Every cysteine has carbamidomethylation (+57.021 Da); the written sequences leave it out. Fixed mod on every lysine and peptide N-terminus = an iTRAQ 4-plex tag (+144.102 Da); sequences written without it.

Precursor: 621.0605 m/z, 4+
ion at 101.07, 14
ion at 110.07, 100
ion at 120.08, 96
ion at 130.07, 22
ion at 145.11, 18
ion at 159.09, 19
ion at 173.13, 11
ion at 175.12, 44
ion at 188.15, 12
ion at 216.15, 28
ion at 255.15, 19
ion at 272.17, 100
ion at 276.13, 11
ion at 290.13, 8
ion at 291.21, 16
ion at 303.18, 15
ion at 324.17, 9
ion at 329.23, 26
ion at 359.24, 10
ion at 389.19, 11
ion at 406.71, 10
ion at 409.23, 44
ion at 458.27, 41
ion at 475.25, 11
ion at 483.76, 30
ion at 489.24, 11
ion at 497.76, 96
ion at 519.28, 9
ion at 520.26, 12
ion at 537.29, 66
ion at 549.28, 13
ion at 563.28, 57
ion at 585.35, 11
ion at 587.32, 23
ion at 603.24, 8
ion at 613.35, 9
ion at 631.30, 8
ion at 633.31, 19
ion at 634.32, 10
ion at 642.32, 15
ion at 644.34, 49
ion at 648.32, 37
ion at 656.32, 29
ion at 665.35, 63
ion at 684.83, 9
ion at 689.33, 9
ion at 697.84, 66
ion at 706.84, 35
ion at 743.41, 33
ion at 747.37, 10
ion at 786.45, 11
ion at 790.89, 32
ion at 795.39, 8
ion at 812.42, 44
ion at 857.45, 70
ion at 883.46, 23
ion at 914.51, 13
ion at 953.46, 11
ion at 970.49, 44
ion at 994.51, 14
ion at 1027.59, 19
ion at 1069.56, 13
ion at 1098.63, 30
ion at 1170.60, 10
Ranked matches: {"AIEEGVNHMWTVSAFQQHPR": "99%"}
Modifications: only the fixed ones
Formula: C107[13C]3H165N32[15N]O31S
Share of listed intensity explained: 82%
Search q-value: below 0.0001
Protein: Glucosamine-6-phosphate deaminase 1 (Gnpda1, O88958)
Taxon: Mus musculus
Neutral mass: 2480.213 Da
Peaks accounted for: {"272.17": "y(2)", "110.07": "imm(H)", "120.08": "imm(F)", "497.76": "b(8)++", "857.45": "b(7)", "537.29": "y(4)", "697.84": "b(11)-H2O++", "665.35": "y(5)", "563.28": "b(9)++", "644.34": "b(5)", "409.23": "y(3)", "970.49": "y(8)", "812.42": "y(6)", "175.12": "y(1)", "458.27": "b(3)", "648.32": "y(5)-NH3", "706.84": "b(11)++", "743.41": "b(6)", "790.89": "b(13)-H2O++", "656.32": "b(10)++", "216.15": "b(1)", "329.23": "b(2)", "883.46": "y(7)", "587.32": "b(4)", "255.15": "y(2)-NH3", "159.09": "imm(W)", "145.11": "tag ion", "994.51": "b(8)", "101.07": "imm(Q)", "1069.56": "y(9)", "188.15": "a(1)", "520.26": "y(4)-NH3", "489.24": "b(8)-NH3++", "953.46": "y(8)-NH3", "276.13": "internal FQ", "406.71": "y(6)++", "747.37": "b(12)-H2O++", "1170.60": "y(10)", "519.28": "y(4)-H2O", "795.39": "y(6)-NH3"}

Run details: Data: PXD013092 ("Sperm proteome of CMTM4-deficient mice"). This sample is of Mus musculus origin. Recorded for this sample: material: sperm; itraq mix: Cmtm4 knockout and wild type. Enzyme: trypsin. Instrument of acquisition: Q Exactive.